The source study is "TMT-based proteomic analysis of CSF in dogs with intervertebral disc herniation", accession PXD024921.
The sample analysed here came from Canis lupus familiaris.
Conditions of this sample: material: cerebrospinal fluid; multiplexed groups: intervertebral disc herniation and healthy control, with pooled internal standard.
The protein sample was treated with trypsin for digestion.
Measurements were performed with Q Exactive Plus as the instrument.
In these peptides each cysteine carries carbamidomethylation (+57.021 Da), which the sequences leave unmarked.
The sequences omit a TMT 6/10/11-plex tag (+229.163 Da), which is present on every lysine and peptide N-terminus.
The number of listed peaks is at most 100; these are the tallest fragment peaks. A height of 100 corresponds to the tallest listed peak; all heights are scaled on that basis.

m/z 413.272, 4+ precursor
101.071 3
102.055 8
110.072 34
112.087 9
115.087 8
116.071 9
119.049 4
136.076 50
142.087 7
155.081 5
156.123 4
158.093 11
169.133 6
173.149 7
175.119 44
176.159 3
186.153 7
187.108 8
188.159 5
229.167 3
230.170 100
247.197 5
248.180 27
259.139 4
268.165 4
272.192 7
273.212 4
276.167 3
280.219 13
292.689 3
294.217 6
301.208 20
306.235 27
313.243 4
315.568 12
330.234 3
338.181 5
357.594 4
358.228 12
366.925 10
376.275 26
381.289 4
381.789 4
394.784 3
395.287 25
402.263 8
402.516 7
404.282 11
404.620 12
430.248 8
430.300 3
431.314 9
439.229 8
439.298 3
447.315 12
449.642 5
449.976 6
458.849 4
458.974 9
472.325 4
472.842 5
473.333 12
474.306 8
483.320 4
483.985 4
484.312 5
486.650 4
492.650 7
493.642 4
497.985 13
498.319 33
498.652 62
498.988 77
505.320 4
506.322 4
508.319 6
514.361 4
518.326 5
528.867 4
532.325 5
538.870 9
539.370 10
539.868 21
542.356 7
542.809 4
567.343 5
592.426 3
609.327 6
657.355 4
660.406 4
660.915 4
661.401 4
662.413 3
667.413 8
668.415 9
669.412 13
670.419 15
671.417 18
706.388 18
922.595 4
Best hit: KKPGIYTR
Confidence: 99%
PTMs: only the fixed ones; Chemical formula: C68[13C]12H135N16[15N]3O17; Calculated mass: 1649.0597 Da; Cleavages seen: 6 of 7; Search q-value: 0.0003; Protein match: Complement factor D (CFD, A0A8C0S7R6); Residues: 395-402; Taxon: Canis lupus; Measured neutral mass: 1649.059 Da
Matched peaks: 112.087 immonium R-NH3 | 136.076 immonium Y | 158.093 y1-NH3 | 175.119 y1 | 230.170 cleaved tag | 259.139 y2-NH3 | 276.167 y2 | 294.217 b1²⁺ | 315.568 b2³⁺ | 366.925 b4³⁺ | 404.620 b5³⁺ | 439.229 y3 | 458.974 b6³⁺ | 472.842 b2²⁺ | 492.650 b7³⁺ | 532.325 y7²⁺ | 706.388 y6